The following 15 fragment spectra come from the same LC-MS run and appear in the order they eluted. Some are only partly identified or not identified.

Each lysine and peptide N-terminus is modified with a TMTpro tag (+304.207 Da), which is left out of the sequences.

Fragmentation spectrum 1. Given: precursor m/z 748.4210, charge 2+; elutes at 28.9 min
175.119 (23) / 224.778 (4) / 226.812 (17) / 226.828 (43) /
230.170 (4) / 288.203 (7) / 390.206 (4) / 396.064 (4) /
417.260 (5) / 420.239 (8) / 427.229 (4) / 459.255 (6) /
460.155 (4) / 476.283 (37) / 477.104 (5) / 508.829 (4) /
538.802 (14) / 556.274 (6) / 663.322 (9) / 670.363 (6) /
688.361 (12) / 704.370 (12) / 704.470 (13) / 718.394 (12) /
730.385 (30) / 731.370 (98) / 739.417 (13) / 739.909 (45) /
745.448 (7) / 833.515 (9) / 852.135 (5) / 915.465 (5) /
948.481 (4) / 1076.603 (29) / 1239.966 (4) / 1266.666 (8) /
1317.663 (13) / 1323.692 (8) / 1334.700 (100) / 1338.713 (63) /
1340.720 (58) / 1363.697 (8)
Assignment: DNEEKPR
Chance of being right: 0.75
Runners-up: something else (prob. 0.25)
Neutral mass: 1494.827 Da
Identified fragments: 175.12 y1; 704.47 y3; 833.52 y4; 417.26 y4^2; 1076.60 y6; 538.80 y6^2; 420.24 b1; 663.32 b3; 739.42 prec-18^2; 739.91 prec-17^2

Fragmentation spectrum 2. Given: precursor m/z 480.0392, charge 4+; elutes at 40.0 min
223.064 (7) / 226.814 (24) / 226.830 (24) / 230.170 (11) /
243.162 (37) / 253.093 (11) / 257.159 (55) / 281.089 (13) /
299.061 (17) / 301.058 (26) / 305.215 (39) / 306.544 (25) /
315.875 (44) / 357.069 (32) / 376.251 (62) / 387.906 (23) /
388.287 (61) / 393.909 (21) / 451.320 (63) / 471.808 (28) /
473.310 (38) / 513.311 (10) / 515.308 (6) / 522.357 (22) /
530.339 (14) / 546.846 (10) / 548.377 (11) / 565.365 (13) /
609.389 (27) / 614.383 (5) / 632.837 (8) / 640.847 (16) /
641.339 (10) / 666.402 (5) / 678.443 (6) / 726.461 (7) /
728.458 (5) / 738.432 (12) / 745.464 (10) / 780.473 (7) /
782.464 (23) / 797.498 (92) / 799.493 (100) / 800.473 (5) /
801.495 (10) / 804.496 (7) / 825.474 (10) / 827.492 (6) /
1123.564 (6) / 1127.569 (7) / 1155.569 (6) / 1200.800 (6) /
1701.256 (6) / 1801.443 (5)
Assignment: AHKFSESAK
Chance of being right: 0.99
Calculated mass: 1916.1301 Da | Explained intensity: 35% | Neutral mass: 1916.128 Da | Residues whose order the peaks leave open: none
Identified fragments: 451.32 y1; 522.36 y2; 609.39 y3; 738.43 y4; 376.25 b1; 513.31 b2; 257.16 b2^2; 473.31 b3^2; 315.88 b3^3; 546.85 b4^2; 393.91 b5^3; 305.22 intact tag

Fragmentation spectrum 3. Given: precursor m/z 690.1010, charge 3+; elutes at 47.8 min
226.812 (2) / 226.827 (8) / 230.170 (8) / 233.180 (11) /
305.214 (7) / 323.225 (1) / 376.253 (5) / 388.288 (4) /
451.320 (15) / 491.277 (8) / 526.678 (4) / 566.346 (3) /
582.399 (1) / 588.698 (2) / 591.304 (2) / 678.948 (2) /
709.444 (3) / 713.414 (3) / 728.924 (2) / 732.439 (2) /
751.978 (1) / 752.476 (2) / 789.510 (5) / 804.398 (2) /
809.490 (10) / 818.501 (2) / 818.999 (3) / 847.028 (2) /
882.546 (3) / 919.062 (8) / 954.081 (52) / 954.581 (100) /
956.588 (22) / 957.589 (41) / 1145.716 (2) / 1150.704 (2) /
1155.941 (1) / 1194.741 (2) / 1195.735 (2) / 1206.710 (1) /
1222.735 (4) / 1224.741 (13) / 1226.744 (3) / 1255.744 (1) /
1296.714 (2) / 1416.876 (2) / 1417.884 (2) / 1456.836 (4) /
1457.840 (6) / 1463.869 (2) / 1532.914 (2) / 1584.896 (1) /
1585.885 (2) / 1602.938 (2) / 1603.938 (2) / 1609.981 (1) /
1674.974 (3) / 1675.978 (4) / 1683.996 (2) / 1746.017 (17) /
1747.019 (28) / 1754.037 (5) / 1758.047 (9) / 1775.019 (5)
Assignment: ADKKFDK
Chance of being right: 0.90
Calculated mass: 2067.2835 Da | Explained intensity: 14% | Neutral mass: 2067.281 Da | Residues whose order the peaks leave open: none
Identified fragments: 451.32 y1; 566.35 y2; 713.41 y3; 1145.72 y4; 789.51 y5^2; 526.68 y5^3; 847.03 y6^2; 376.25 b1; 491.28 b2; 751.98 b5^2; 809.49 b6^2; 305.21 intact tag; 752.48 b5^2 iso1

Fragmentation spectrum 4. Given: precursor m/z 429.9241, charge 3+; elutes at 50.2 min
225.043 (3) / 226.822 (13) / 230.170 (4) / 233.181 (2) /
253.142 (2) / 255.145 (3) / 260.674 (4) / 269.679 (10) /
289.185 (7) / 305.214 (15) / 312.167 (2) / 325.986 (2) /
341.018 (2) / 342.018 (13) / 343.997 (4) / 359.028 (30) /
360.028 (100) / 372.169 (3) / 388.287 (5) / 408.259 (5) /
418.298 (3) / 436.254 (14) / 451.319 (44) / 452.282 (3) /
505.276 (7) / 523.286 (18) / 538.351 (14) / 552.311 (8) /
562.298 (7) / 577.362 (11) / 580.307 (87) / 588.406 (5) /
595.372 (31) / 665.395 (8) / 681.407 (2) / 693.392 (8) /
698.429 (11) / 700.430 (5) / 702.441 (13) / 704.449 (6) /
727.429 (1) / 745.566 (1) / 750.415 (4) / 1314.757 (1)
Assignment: MSGIGSK
Chance of being right: 0.99
Calculated mass: 1286.7514 Da | Explained intensity: 56% | Neutral mass: 1286.750 Da | Residues whose order the peaks leave open: none
Identified fragments: 451.32 y1; 538.35 y2; 269.68 y2^2; 595.37 y3; 436.25 b1; 523.29 b2; 580.31 b3; 693.39 b4; 750.42 b5; 260.67 y2-18^2; 577.36 y3-18; 289.19 y3-18^2; 505.28 b2-18; 562.30 b3-18; 408.26 a1; 552.31 a3; 665.40 a4; 305.21 intact tag

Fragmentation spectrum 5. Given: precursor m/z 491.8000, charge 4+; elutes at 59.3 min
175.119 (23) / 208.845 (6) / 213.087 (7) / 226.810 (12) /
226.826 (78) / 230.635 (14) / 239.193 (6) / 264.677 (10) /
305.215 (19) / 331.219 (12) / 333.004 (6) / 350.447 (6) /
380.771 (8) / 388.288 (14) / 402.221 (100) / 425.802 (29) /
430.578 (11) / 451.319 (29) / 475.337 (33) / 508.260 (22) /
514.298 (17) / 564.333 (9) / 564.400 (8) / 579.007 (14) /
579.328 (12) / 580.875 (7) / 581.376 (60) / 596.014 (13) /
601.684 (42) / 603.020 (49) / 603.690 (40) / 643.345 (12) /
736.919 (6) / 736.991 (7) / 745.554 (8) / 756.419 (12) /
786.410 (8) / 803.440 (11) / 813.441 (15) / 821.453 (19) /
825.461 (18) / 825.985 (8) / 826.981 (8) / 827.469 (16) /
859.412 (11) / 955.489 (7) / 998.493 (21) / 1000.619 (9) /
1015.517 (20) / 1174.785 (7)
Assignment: LKVPDLTEERR
Chance of being right: 0.99
Calculated mass: 1963.1712 Da | Explained intensity: 40% | Neutral mass: 1963.171 Da | Residues whose order the peaks leave open: L1-K2, P4-D5, L6-E8
Identified fragments: 175.12 y1; 331.22 y2; 230.64 y3^2; 803.44 y6; 402.22 y6^2; 1015.52 y8; 508.26 y8^2; 425.80 b2^2; 475.34 b3^2; 581.38 b5^2; 786.41 y6-17; 998.49 y8-17; 305.22 intact tag

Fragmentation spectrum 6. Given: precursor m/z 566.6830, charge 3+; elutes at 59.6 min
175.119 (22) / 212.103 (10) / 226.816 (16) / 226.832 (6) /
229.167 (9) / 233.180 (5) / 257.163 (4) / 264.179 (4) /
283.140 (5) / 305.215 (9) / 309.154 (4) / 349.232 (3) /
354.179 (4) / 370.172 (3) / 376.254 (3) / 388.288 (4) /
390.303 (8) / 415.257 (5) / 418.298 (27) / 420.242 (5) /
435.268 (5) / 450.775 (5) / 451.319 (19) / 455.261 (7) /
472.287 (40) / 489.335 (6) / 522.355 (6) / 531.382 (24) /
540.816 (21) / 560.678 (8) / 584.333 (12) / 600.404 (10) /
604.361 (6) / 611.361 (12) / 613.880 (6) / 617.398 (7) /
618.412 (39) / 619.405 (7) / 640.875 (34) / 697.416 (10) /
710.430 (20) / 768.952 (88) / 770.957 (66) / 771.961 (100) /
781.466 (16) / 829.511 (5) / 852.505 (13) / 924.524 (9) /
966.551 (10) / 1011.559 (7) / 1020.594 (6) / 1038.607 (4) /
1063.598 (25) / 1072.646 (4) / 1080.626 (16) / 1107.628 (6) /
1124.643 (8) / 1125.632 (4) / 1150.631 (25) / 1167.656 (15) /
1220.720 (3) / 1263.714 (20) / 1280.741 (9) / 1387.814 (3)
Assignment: IISPNAAVRPLSR
Chance of being right: 0.99
Calculated mass: 1697.0273 Da | Explained intensity: 52% | Neutral mass: 1697.027 Da | Residues whose order the peaks leave open: P4-N5, A6-R9, P10-S12
Identified fragments: 175.12 y1; 472.29 y4; 435.27 y8^2; 1080.63 y10; 540.82 y10^2; 1167.66 y11; 584.33 y11^2; 1280.74 y12; 640.88 y12^2; 418.30 b1; 531.38 b2; 618.41 b3; 829.51 b5; 613.88 b9^2; 455.26 y4-17; 611.36 y5-17; 710.43 y6-17; 781.47 y7-17; 852.51 y8-17; 966.55 y9-17; 1063.60 y10-17; 1150.63 y11-17; 1263.71 y12-17; 600.40 b3-18; 390.30 a1; 560.68 prec-18^3; 212.10 PN internal; 283.14 PNA internal; 354.18 PNAA internal; 370.17 SPNA internal; 305.22 intact tag

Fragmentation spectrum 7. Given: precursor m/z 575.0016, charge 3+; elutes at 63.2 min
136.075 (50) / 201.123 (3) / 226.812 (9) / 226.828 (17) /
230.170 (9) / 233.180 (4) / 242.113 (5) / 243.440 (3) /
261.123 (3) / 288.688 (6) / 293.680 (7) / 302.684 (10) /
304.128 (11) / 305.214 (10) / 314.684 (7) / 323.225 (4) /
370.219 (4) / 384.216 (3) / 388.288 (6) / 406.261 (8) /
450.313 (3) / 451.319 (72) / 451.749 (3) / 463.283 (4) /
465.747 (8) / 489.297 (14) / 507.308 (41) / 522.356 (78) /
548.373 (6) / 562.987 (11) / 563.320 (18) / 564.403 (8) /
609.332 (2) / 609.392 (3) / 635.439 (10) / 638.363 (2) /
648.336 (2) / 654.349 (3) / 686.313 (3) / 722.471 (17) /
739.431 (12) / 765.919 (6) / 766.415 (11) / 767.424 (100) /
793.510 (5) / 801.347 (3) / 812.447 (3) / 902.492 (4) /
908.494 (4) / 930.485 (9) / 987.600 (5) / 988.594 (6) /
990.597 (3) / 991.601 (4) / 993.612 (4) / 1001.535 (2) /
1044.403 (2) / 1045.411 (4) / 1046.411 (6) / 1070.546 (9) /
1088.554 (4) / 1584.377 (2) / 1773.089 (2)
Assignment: TTPYYASLAK
Chance of being right: 0.99
Calculated mass: 1721.9849 Da | Explained intensity: 64% | Neutral mass: 1721.983 Da | Residues whose order the peaks leave open: P3-Y4
Identified fragments: 451.32 y1; 522.36 y2; 635.44 y3; 722.47 y4; 793.51 y5; 406.26 b1; 507.31 b2; 767.42 b4; 930.49 b5; 1088.55 b7; 489.30 b2-18; 1070.55 b7-18; 739.43 a4; 902.49 a5; 201.12 SL internal; 261.12 PY internal; 136.08 Y immonium; 305.21 intact tag

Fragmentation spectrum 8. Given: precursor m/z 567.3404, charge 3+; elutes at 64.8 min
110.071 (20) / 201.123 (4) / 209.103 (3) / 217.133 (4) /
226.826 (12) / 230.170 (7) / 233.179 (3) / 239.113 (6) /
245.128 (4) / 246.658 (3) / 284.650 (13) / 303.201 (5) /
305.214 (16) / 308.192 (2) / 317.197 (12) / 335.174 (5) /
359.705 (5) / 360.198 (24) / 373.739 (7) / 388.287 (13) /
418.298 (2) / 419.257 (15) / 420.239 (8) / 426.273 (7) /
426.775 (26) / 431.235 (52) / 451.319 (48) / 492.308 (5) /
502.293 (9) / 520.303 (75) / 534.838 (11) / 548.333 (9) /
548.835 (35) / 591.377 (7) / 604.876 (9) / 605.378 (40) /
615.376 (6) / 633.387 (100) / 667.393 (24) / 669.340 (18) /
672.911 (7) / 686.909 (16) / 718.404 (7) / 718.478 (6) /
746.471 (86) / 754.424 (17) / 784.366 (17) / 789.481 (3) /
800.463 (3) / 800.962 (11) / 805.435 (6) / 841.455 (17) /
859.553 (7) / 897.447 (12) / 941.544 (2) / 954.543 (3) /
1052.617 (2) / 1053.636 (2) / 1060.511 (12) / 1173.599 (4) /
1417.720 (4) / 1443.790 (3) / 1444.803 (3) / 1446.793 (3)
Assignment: NTLLLSSTDK
Chance of being right: 0.99
Calculated mass: 1699.0013 Da | Explained intensity: 48% | Neutral mass: 1698.999 Da | Residues whose order the peaks leave open: T8-D9
Identified fragments: 451.32 y1; 667.39 y3; 754.42 y4; 841.46 y5; 954.54 y6; 419.26 b1; 520.30 b2; 633.39 b3; 746.47 b4; 859.55 b5; 548.33 y2-18; 502.29 b2-18; 615.38 b3-18; 492.31 a2; 718.48 a4; 201.12 LS internal; 305.21 intact tag
Looks chimeric with: DKPFLYLDTHAGAGR [z=4] - 360.20 y4; 431.24 y5; 669.34 y7; 784.37 y8; 897.45 y9; 1060.51 y10; 1173.60 y11; 1417.72 y13

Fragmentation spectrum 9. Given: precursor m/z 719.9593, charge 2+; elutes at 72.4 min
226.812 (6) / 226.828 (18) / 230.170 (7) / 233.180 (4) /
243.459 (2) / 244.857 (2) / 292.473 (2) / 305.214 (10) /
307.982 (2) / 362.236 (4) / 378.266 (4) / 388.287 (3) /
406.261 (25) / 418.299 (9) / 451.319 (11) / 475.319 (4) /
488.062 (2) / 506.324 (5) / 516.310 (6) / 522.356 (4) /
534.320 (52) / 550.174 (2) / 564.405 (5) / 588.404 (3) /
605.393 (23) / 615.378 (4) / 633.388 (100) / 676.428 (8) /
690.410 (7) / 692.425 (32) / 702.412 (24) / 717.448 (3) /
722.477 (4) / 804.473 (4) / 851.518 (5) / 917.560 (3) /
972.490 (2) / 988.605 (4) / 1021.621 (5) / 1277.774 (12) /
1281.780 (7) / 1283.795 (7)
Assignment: LGIESLAK
Chance of being right: 0.90
Calculated mass: 1437.9052 Da | Explained intensity: 15% | Neutral mass: 1437.904 Da | Residues whose order the peaks leave open: none
Identified fragments: 451.32 y1; 522.36 y2; 722.48 y4; 851.52 y5; 1021.62 y7; 418.30 b1; 475.32 b2; 588.40 b3; 717.45 b4; 804.47 b5; 917.56 b6; 988.61 b7; 305.21 intact tag

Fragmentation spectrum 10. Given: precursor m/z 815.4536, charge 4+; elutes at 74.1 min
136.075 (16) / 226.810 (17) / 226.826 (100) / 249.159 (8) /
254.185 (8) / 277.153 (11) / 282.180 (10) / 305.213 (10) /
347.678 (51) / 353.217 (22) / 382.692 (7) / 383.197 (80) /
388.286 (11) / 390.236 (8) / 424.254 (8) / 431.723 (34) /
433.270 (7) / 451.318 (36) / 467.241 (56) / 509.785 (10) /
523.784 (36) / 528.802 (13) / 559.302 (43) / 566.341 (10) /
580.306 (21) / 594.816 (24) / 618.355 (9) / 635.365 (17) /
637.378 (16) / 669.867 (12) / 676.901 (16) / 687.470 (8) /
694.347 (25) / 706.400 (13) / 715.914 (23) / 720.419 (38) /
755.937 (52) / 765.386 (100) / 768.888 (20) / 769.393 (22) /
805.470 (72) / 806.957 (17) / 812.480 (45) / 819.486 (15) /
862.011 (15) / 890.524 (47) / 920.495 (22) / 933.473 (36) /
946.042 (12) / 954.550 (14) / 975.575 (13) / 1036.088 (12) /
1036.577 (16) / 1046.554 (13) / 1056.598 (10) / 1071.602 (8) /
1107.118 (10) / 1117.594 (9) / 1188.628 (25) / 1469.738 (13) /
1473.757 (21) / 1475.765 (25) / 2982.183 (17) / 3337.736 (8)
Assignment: AGM[+15.9949]NAPAIAAYQGVLASKDPAADK
Chance of being right: 0.99
Calculated mass: 3257.7900 Da | Explained intensity: 50% | Neutral mass: 3257.785 Da | Residues whose order the peaks leave open: A1-G2, P6-A7, P20-A21
Identified fragments: 451.32 y1; 566.34 y2; 637.38 y3; 805.47 y5; 920.50 y6; 676.90 y7^2; 720.42 y8^2; 755.94 y9^2; 812.48 y10^2; 862.01 y11^2; 890.52 y12^2; 954.55 y13^2; 1036.09 y14^2; 1071.60 y15^2; 1107.12 y16^2; 433.27 b2; 580.31 b3; 694.35 b4; 765.39 b5; 933.47 b7; 1046.55 b8; 1117.59 b9; 1188.63 b10; 946.04 y13-17^2; 282.18 PAI internal; 353.22 APAI internal; 424.25 PAIAA internal; 635.37 SKD internal; 706.40 ASKD internal; 136.08 Y immonium; 305.21 intact tag

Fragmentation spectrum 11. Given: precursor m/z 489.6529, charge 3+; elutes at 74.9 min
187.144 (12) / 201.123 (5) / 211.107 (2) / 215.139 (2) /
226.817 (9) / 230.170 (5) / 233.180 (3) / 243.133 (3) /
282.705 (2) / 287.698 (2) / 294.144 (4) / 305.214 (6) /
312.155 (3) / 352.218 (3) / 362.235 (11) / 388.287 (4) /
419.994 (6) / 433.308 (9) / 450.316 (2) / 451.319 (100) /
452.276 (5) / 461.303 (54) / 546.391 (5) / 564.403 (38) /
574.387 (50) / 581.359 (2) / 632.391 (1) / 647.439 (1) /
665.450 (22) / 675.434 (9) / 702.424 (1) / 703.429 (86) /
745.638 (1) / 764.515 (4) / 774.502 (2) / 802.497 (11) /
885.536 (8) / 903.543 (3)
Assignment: GVLEVTLK
Chance of being right: 0.99
Calculated mass: 1465.9365 Da | Explained intensity: 89% | Neutral mass: 1465.937 Da | Residues whose order the peaks leave open: none
Identified fragments: 451.32 y1; 564.40 y2; 282.71 y2^2; 665.45 y3; 764.52 y4; 362.24 b1; 461.30 b2; 574.39 b3; 703.43 b4; 802.50 b5; 903.54 b6; 647.44 y3-18; 885.54 b6-18; 433.31 a2; 546.39 a3; 675.43 a4; 774.50 a5; 187.14 TL-28 internal; 201.12 VT internal; 215.14 TL internal; 243.13 LE internal; 305.21 intact tag

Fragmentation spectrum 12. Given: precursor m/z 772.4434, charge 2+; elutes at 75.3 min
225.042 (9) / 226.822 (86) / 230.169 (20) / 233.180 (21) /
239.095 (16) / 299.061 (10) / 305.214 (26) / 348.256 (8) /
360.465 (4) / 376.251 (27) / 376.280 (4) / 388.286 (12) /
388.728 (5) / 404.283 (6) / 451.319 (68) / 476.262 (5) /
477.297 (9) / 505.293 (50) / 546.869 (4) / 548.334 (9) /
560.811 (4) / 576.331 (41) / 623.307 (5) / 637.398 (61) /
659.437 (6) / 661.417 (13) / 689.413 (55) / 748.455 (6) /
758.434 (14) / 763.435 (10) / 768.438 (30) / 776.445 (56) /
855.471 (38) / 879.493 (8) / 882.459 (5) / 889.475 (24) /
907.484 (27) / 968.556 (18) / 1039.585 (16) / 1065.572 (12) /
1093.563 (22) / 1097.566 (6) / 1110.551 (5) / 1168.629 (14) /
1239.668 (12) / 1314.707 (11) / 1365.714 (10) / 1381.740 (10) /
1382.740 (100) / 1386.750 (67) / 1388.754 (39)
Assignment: AEALSMWK
Chance of being right: 0.99
Calculated mass: 1542.8725 Da | Explained intensity: 58% | Neutral mass: 1542.872 Da | Residues whose order the peaks leave open: none
Identified fragments: 451.32 y1; 637.40 y2; 768.44 y3; 855.47 y4; 968.56 y5; 1039.59 y6; 1168.63 y7; 376.25 b1; 505.29 b2; 576.33 b3; 689.41 b4; 776.45 b5; 907.48 b6; 1093.56 b7; 476.26 y5-17^2; 758.43 b5-18; 889.48 b6-18; 348.26 a1; 477.30 a2; 548.33 a3; 661.42 a4; 748.46 a5; 879.49 a6; 1065.57 a7; 763.44 prec-18^2; 305.21 intact tag

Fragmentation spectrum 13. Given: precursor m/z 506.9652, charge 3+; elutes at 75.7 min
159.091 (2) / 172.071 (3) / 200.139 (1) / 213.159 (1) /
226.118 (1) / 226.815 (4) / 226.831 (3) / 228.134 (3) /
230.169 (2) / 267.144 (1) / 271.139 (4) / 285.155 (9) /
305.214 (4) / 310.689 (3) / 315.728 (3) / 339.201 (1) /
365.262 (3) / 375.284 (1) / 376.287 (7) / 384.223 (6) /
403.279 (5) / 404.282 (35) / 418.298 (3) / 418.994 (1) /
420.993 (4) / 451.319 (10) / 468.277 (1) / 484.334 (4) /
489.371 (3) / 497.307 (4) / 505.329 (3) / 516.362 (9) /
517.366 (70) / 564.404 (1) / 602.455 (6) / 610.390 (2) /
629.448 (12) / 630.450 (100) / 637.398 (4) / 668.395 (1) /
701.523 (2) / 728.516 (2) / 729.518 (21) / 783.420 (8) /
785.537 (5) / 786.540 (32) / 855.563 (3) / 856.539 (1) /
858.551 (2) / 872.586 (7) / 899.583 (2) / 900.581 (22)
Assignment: LSYDVWK
Chance of being right: 0.90
Calculated mass: 1517.8739 Da | Explained intensity: 9% | Neutral mass: 1517.874 Da | Residues whose order the peaks leave open: none
Identified fragments: 451.32 y1; 637.40 y2; 418.30 b1; 505.33 b2; 668.40 b3; 783.42 b4; 310.69 y2-17^2; 159.09 W immonium; 305.21 intact tag

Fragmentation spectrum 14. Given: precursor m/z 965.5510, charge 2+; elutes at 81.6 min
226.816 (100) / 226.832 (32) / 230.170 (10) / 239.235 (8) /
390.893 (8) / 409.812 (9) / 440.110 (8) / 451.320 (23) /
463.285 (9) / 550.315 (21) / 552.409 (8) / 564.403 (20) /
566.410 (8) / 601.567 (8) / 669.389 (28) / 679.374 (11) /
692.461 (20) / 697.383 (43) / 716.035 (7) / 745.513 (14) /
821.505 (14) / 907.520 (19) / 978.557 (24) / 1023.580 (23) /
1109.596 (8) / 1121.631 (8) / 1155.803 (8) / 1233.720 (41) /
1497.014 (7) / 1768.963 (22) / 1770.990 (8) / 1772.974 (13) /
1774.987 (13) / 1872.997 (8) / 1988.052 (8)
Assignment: GTSFPIAMEGALK
Chance of being right: 0.99
Calculated mass: 1929.0891 Da | Explained intensity: 49% | Neutral mass: 1929.087 Da | Residues whose order the peaks leave open: G1-T2, P5-I6, G10-A11
Identified fragments: 451.32 y1; 564.40 y2; 692.46 y4; 821.51 y5; 1023.58 y7; 1233.72 y9; 463.29 b2; 550.32 b3; 697.38 b4; 907.52 b6; 978.56 b7; 1109.60 b8; 679.37 b4-18; 669.39 a4

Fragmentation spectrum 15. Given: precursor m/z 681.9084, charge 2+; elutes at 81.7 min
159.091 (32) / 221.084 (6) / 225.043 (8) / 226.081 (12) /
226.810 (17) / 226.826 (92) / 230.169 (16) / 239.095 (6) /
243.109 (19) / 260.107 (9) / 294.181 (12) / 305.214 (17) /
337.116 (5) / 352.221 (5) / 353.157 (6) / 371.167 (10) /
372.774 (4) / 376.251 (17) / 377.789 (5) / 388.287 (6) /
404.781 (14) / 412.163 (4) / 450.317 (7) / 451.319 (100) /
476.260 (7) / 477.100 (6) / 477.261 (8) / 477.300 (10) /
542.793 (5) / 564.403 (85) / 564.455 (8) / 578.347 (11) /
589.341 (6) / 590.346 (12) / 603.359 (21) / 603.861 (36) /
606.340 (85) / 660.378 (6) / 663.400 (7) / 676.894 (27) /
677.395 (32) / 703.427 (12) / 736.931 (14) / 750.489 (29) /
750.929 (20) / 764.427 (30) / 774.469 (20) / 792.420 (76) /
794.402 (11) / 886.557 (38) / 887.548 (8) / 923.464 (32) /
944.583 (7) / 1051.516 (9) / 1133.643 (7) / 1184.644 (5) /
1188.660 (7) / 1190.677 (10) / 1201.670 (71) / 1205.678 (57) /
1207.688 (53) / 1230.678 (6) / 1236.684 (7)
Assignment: GDLIAIGMIR
Chance of being right: 0.90
Calculated mass: 1361.8025 Da | Explained intensity: 11% | Neutral mass: 1361.802 Da | Residues whose order the peaks leave open: G1-D2, M8-R10
Identified fragments: 476.26 y4; 589.34 y5; 660.38 y6; 886.56 y8; 477.26 b2; 590.35 b3; 703.43 b4; 774.47 b5; 887.55 b6; 944.58 b7; 305.21 intact tag
Looks chimeric with: ATEWMQNQWLK [z=3] - 451.32 y1; 477.30 b2; 564.40 y2; 606.34 b3; 792.42 b4; 923.46 b5; 1051.52 b6

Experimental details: The sample was sourced from Bdellovibrio bacteriovorus HD100. Cleavage enzyme: trypsin. Instrument of acquisition: Orbitrap Fusion Lumos.